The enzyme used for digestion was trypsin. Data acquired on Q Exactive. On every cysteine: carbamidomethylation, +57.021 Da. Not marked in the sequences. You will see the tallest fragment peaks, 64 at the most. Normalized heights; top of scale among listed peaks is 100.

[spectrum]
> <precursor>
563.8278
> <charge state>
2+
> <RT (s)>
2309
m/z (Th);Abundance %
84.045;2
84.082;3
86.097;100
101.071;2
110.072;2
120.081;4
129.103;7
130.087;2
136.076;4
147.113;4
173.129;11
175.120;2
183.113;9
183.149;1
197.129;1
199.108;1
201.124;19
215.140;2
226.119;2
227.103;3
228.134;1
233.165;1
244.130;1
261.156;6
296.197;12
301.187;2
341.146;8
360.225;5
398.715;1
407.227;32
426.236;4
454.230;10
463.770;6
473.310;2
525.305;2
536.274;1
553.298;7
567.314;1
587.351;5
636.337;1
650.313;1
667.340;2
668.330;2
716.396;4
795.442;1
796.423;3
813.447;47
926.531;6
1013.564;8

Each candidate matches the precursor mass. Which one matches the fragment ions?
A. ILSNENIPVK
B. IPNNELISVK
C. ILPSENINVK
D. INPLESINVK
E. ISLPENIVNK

E
Matched b and y ions stand at 4 for A, 2 for B, 6 for C, 6 for D and 12 for E.

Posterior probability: 0.99
Annotated peaks:
ion	m/z
y1	147.113
y2	261.156
y3	360.225
y4	473.310
y5	587.351
y6	716.396
y7	813.447
y7^2	407.227
y8	926.531
y8^2	463.770
y9	1013.564
b2	201.124
y1-18	129.103
y1-17	130.087
y2-17	244.130
y7-18	795.442
y7-17	796.423
y7-17^2	398.715
b2-18	183.113
b3-18	296.197
b6-18	636.337
a2	173.129
int PE-28	199.108
int PE	227.103
int NI	228.134
int PEN	341.146
int LPEN	454.230
int PENIV	553.298
int PENIVN	667.340
imm. E-18	84.045
imm. K-17	84.082
imm. L/I	86.097